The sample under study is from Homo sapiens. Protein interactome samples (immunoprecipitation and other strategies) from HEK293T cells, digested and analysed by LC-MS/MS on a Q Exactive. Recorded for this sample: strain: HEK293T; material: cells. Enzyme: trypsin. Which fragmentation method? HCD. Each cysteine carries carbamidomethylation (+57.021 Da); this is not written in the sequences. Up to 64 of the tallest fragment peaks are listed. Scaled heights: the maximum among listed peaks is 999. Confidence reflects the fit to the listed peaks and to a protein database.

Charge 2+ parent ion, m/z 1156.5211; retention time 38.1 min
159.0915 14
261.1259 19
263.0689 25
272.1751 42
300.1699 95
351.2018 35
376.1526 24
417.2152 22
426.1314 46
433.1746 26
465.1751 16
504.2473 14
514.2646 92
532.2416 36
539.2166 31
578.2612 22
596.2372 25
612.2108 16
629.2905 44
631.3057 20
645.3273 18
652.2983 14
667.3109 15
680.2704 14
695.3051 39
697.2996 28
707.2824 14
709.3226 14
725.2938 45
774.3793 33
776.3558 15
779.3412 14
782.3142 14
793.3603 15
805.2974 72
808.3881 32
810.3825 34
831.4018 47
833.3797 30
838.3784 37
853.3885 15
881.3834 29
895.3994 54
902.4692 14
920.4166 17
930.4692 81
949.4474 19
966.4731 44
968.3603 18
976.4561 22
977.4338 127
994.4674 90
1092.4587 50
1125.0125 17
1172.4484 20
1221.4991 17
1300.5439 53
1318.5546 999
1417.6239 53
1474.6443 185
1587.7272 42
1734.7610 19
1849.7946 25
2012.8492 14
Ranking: {"LWYDM[+15.9949]LGVPEDGSGFDYGFK": 0.99}
Modifications: oxidation on M5 | Formula: C108H146N22O33S | Error: +5.8 ppm | Cleavages seen: 16 of 19 | Protein: Transcription initiation factor TFIID subunit 1 (TAF1, P21675) | Position in protein: 369-388 | Species: Homo sapiens
Labelled peaks: 159.0915: immonium W, 261.1259: int. M[+15.9949]L, 263.0689: int. DM[+15.9949], 272.1751: a(2), 300.1699: b(2), 351.2018: y(3), 376.1526: int. DM[+15.9949]L, 417.2152: int. M[+15.9949]LGV, 426.1314: int. YDM[+15.9949], 433.1746: int. DM[+15.9949]LG, 465.1751: int. WYD, 514.2646: y(4), 539.2166: int. YDM[+15.9949]L, 578.2612: b(4), 612.2108: int. WYDM[+15.9949], 629.2905: y(5), 697.2996: a(5), 707.2824: b(5)-H2O, 725.2938: b(5), 774.3793: b(6)-CH4SO, 776.3558: y(6), 810.3825: a(6), 831.4018: b(7)-CH4SO, 833.3797: y(7), 838.3784: b(6), 895.3994: b(7), 920.4166: y(8), 930.4692: b(8)-CH4SO, 966.4731: a(8), 976.4561: b(8)-H2O, 977.4338: y(9), 994.4674: b(8), 1092.4587: y(10), 1221.4991: y(11), 1300.5439: y(12)-H2O, 1318.5546: y(12), 1417.6239: y(13), 1474.6443: y(14), 1587.7272: y(15), 1734.7610: y(16), 1849.7946: y(17), 2012.8492: y(18)